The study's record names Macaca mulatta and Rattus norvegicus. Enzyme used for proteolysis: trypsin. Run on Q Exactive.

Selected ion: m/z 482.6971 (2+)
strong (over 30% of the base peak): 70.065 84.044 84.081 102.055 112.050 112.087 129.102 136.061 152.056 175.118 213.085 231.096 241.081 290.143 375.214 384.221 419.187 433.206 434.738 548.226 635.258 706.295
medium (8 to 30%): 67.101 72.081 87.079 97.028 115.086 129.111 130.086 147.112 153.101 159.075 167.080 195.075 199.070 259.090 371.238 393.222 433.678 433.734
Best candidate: EEASQ[Deamidated]EDR - almost certain, 99%
Modifications: deamidation on Q5; Error: +1.6 ppm; Share of listed intensity explained: 40%; Bonds covered: 6 of 7; Protein match: Protein bassoon (Bsn, O88778); Order not fixed by the main ion series: none
Ions assigned: 84.04 (imm E-H2O) | 102.06 (a(1)) | 112.09 (imm R-NH3) | 129.11 (imm R) | 175.12 (y(1)) | 231.10 (a(2)) | 241.08 (b(2)-H2O) | 259.09 (b(2)) | 290.14 (y(2)) | 419.19 (y(3)) | 548.23 (y(4)) | 635.26 (y(5)) | 706.30 (y(6))